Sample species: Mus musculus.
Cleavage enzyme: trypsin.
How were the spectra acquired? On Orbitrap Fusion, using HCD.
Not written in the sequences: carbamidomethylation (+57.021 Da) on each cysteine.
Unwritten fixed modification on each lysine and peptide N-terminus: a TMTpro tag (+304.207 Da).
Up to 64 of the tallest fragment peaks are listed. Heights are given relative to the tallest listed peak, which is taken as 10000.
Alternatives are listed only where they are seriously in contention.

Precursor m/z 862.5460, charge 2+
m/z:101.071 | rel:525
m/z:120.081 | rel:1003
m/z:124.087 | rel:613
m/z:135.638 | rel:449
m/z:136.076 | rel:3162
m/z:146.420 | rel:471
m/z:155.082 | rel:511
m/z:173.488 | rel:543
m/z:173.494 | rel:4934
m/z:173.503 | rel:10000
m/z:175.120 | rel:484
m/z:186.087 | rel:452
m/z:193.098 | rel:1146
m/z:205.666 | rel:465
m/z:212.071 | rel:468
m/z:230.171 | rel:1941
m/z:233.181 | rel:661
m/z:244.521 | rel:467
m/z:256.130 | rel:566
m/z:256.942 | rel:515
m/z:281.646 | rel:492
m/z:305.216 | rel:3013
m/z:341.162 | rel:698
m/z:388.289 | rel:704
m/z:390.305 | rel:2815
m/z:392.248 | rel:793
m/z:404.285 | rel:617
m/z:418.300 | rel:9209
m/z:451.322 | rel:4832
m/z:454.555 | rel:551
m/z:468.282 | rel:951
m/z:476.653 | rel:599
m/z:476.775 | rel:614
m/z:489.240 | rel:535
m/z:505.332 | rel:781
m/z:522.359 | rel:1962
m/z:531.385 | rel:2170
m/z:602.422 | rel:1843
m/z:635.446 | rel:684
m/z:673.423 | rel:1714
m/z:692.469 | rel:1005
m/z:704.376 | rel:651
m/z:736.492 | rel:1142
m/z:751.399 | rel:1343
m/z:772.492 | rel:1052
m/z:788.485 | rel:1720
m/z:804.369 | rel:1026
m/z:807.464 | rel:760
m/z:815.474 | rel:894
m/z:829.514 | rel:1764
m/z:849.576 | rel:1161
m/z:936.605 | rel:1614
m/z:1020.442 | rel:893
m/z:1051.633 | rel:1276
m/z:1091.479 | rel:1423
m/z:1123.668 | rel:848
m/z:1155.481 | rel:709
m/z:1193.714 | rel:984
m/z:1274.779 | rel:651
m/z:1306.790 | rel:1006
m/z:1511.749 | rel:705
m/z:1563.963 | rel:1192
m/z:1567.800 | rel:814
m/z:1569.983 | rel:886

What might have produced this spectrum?
IIAAN[+0.9840]SITLAK
Assignment confidence: firm

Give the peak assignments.
y1+	451.322
y2+	522.359
y3+	635.446
y4+	736.492
y5+	849.576
y6+	936.605
y7+	1051.633
y9+	1193.714
y10+	1306.790
b1+	418.300
b2+	531.385
b3+	602.422
b5+	788.485
y2-NH3+	505.332
a1+	390.305
whole tag	305.216

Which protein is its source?
Inositol monophosphatase 1 (Impa1, O55023), residues 250 to 260.